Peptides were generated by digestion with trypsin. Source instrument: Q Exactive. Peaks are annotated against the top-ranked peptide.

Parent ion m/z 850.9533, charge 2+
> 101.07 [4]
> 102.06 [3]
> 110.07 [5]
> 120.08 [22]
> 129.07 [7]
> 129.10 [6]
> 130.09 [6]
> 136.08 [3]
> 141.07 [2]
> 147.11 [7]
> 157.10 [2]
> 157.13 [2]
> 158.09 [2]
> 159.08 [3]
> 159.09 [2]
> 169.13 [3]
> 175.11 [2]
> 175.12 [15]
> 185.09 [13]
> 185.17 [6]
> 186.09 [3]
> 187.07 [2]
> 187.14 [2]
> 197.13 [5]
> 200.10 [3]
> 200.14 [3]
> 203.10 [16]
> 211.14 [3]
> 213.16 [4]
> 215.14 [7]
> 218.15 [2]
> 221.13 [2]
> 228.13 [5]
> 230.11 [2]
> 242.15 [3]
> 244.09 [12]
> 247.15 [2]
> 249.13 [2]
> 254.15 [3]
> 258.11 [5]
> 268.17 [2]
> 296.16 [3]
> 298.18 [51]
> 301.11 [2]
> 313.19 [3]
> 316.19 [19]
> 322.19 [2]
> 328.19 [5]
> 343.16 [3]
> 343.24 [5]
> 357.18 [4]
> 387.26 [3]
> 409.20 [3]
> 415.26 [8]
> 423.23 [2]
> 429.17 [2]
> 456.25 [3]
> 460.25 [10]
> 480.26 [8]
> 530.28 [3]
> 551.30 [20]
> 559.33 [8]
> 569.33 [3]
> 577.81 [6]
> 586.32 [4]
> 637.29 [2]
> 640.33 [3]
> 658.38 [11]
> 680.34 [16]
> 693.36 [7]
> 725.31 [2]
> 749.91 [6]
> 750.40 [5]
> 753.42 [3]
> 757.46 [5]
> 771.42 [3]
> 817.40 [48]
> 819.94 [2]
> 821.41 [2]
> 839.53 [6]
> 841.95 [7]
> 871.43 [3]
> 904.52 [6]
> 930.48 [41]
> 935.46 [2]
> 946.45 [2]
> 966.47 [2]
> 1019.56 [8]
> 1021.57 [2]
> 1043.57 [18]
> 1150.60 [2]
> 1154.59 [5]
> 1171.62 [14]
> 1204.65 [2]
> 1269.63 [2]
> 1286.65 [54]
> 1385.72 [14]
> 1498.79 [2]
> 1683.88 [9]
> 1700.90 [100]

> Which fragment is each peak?
175.12 = y1, 322.19 = y2, 423.23 = y3, 480.26 = y4, 551.30 = y5, 680.34 = y6, 817.40 = y7, 409.20 = y7++, 930.48 = y8, 1043.57 = y9, 1171.62 = y10, 586.32 = y10++, 1286.65 = y11, 1385.72 = y12, 693.36 = y12++, 1498.79 = y13, 749.91 = y13++, 203.10 = b2, 316.19 = b3, 415.26 = b4, 530.28 = b5, 771.42 = b7, 1021.57 = b9, 158.09 = y1-NH3, 1154.59 = y10-NH3, 577.81 = y10-NH3++, 1269.63 = y11-NH3, 185.09 = b2-H2O, 298.18 = b3-H2O, 640.33 = b6-H2O, 753.42 = b7-H2O, 175.11 = a2, 387.26 = a4, 841.95 = prec-H2O++, 1700.90 = prec, 129.07 = internal AG, 141.07 = internal GT-H2O, 159.08 = internal GT, 185.17 = internal LV-CO, 187.14 = internal TL-CO, 197.13 = internal TL-H2O, 213.16 = internal LV, 215.14 = internal TL, 221.13 = internal TF-CO, 230.11 = internal AGT, 242.15 = internal QL, 244.09 = internal DQ, 249.13 = internal TF, 258.11 = internal Q(+0.98)AG, 328.19 = internal LVD, 343.16 = internal VDQ, 357.18 = internal DQL, 456.25 = internal LVDQ, 101.07 = immonium Q, 110.07 = immonium H, 120.08 = immonium F

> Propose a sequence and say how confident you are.
1. TTLVDQLLHQ(+0.98)AGTFR - very strong, 99%